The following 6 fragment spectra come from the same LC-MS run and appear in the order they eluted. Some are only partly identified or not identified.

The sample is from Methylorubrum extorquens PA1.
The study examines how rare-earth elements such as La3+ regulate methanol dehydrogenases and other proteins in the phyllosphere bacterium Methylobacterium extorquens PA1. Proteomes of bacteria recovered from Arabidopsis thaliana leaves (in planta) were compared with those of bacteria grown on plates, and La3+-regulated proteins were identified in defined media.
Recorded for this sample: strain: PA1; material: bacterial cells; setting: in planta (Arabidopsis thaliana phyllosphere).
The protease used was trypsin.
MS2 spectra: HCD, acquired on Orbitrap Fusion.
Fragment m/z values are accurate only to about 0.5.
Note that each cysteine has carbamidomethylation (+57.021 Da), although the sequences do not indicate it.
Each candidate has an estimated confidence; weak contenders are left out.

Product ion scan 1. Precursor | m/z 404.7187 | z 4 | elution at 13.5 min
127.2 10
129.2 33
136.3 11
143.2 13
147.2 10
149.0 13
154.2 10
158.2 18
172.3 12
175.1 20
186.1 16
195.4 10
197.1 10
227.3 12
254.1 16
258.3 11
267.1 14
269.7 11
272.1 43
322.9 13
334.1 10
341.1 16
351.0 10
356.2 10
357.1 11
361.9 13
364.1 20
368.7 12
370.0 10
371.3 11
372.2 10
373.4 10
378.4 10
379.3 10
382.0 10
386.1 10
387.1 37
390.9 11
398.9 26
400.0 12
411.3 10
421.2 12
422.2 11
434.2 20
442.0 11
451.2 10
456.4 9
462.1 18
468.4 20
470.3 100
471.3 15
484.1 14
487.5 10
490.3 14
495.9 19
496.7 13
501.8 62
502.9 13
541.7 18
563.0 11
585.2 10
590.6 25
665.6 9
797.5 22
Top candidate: none found

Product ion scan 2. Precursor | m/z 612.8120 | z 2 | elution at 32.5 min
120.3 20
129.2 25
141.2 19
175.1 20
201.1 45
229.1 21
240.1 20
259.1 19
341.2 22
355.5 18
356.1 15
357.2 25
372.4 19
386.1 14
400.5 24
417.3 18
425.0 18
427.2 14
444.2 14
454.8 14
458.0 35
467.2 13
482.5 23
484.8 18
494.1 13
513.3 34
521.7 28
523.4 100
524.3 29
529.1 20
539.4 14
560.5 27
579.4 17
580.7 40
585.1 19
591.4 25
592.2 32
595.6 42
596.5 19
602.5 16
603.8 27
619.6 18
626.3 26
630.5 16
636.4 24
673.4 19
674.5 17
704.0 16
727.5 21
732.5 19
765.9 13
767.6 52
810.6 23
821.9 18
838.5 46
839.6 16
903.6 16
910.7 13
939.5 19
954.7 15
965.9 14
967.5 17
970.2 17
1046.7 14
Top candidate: GTVEAMLPNHR, probability 0.90
Chemical formula: C51H85N17O16S
Calculated monoisotopic mass: 1223.6081 Da
Matched peaks: y1 +R = 175.1 | y4 +PNH = 523.4 | y5 +L = 636.4 | y6 +M = 767.6 | y7 +A = 838.5 | y8 +E = 967.5 | b5 = 458.0 | b2-H2O = 141.2 | b3-H2O = 240.1 | prec-H2O++ = 603.8 | y4 isotope = 524.3 | y7 isotope = 839.6

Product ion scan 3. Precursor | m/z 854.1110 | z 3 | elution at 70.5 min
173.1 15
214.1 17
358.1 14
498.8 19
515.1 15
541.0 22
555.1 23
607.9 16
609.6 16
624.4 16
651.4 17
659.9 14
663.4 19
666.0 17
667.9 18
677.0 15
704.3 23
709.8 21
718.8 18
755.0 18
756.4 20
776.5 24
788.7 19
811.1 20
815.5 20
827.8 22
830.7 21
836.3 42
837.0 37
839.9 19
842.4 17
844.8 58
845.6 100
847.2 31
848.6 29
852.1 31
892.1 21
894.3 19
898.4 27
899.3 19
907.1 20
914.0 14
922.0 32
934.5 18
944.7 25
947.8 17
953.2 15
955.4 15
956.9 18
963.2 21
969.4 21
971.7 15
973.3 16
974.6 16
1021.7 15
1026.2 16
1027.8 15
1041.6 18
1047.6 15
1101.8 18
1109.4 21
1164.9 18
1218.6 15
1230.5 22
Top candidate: no reliable match

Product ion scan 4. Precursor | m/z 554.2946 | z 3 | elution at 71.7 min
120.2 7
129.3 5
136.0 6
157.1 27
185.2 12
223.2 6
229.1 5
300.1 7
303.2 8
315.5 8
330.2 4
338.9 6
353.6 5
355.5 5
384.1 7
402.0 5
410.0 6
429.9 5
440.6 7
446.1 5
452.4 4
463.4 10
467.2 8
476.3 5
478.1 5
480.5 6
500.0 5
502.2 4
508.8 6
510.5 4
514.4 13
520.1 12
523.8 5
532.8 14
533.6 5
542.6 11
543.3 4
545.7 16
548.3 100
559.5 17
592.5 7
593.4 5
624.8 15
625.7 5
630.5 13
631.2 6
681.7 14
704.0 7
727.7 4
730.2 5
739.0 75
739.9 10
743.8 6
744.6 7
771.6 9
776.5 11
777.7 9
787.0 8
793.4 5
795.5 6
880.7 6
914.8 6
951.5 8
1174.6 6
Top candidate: ALDLMTIRDSLEQR, probability 0.99
Chemical formula: C69H121N21O24S
Calculated monoisotopic mass: 1659.8614 Da
Matched peaks: y2 +QR = 303.2 | y7++ = 452.4 | y8++ +I = 508.8 | y9++ +T = 559.5 | y10++ +M = 624.8 | y11++ +L = 681.7 | y12++ +D = 739.0 | y13++ +L = 795.5 | b2 +AL = 185.2 | b3 +D = 300.1 | b13++ = 743.8 | a2 or y1-H2O = 157.1 | prec-H2O+++ = 548.3

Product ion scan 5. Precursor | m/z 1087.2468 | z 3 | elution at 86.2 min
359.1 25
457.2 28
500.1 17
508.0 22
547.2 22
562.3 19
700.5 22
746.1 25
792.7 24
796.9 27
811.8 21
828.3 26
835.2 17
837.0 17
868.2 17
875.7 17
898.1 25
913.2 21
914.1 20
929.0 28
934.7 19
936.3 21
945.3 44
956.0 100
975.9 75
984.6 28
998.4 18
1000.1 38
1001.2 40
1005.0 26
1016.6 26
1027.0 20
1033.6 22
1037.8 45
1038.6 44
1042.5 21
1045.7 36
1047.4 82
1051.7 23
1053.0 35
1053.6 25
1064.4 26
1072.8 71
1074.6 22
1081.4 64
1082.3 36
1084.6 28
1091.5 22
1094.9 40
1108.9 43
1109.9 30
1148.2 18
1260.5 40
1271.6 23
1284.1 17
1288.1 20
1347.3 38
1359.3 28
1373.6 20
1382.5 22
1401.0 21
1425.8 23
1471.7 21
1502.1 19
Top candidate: not identified

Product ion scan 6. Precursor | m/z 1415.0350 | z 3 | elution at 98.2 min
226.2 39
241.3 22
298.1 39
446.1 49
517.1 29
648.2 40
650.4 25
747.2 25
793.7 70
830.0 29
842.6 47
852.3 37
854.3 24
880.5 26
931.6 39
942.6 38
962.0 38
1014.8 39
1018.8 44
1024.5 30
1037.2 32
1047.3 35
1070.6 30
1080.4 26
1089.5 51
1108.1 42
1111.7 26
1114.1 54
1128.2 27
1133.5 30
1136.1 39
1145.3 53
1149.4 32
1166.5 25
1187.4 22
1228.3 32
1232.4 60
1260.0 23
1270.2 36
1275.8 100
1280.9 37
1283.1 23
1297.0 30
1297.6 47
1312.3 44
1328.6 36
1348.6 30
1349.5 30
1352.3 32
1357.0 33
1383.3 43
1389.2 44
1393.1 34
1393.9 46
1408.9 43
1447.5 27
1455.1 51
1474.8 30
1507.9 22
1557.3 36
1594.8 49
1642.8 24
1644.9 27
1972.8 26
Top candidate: unidentified